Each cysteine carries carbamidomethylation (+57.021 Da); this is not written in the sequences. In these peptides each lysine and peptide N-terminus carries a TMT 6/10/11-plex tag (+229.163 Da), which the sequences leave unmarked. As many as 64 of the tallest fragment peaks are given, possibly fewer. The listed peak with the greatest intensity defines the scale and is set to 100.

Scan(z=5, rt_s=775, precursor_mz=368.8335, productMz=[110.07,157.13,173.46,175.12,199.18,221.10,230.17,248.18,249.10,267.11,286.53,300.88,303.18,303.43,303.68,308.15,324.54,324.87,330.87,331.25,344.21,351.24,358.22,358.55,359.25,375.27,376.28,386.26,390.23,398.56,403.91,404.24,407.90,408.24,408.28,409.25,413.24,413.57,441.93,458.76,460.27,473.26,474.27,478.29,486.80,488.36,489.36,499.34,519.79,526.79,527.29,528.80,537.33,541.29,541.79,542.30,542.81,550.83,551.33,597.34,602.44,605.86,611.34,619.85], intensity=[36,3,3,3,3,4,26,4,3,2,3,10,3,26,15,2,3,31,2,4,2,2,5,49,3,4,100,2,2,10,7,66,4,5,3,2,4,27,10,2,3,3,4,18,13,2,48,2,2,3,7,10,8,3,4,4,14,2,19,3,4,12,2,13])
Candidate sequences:
1. NKRDEHLLK (0.99)
Chemical formula: C73[13C]12H145N20[15N]3O21
Theoretical neutral mass: 1839.1299 Da
Precursor mass error: +0.7 ppm
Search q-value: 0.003
Residues the ladder does not order: none
Ions assigned:
- y1, 376.28
- y2, 489.36
- imm H, 110.07
- b4³⁺, 324.87
- b6³⁺, 413.57
- cleaved tag, 230.17
- b5²⁺, 551.33
- b4-NH3²⁺, 478.29
- b5-NH3²⁺, 542.81
- b4²⁺, 486.80
- b6²⁺, 619.85
- y3, 602.44
- y1-NH3, 359.25
- b3³⁺, 286.53
- internal EH-H2O, 249.10
- b2²⁺, 351.24
- b6-NH3²⁺, 611.34
- internal EH, 267.11
- b1, 344.21

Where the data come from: This one is from Homo sapiens. Experimental condition: material: sperm from semen; clinical group: normal. Digestion: trypsin. The spectra come from Orbitrap Fusion, and fragmentation was by HCD.